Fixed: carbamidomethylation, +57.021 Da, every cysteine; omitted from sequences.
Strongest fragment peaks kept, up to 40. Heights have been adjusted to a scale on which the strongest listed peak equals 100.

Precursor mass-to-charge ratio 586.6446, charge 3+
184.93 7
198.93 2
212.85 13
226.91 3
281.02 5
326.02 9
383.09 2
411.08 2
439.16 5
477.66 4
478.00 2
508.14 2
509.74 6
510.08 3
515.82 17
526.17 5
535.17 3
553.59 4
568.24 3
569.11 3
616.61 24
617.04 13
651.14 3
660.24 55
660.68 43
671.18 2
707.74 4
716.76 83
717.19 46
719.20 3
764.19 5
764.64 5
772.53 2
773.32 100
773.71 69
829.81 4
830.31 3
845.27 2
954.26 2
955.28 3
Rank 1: VLILSYDPSVFDHPR
Est. probability: 0.65
Lower-ranked matches: VLLLSYDPSVFDHPR 0.30
These differ only by I and L, which have the same mass.
Observed mass: 1756.912 Da
Annotated peaks for the first candidate:
* 773.32 = y13^2
* 716.76 = y12^2
* 660.24 = y11^2
* 616.61 = y10^2
* 515.82 = y13^3
* 212.85 = b2
* 326.02 = b3
* 184.93 = a2
* 439.16 = b4
* 526.17 = b5
* 829.81 = y14^2
* 477.66 = y8^2
* 954.26 = y8
* 508.14 = b5-H2O

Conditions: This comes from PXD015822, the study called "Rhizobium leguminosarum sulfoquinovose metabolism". The sample analysed here came from Rhizobium cf. leguminosarum. Recorded for this sample: material: whole cell lysate; treatment: sulfoquinovose. Protease used: trypsin. Acquired on LTQ Orbitrap Elite with CID. Fragment tolerance: 0.5 m/z.